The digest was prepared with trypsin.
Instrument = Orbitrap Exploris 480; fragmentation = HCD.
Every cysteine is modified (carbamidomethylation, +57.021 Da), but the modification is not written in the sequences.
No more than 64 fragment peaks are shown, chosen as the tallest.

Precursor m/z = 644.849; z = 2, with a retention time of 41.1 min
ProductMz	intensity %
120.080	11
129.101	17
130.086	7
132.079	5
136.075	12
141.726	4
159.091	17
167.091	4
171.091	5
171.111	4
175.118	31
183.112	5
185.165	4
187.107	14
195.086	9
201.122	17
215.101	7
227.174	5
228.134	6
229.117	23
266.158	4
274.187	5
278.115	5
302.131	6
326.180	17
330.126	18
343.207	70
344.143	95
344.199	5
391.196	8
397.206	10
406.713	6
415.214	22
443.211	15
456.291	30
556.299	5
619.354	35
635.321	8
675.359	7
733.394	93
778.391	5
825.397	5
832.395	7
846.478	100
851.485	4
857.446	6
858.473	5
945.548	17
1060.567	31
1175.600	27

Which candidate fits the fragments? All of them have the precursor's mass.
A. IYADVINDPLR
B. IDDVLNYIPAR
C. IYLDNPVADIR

Best fit: B
The b and y ions that match come to 3 for A, 13 for B and 2 for C.

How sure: very strong
Ions assigned: 136.075 [imm Y]; 175.118 [y1]; 187.107 [internal-DV-CO]; 201.122 [a2]; 215.101 [internal-DV]; 228.134 [internal-LN]; 229.117 [b2]; 326.180 [y3-NH3]; 330.126 [internal-DDV]; 343.207 [y3]; 344.143 [b3]; 391.196 [internal-LNY]; 415.214 [a4]; 443.211 [b4]; 456.291 [y4]; 556.299 [b5]; 619.354 [y5]; 733.394 [y6]; 846.478 [y7]; 945.548 [y8]; 1060.567 [y9]; 1175.600 [y10]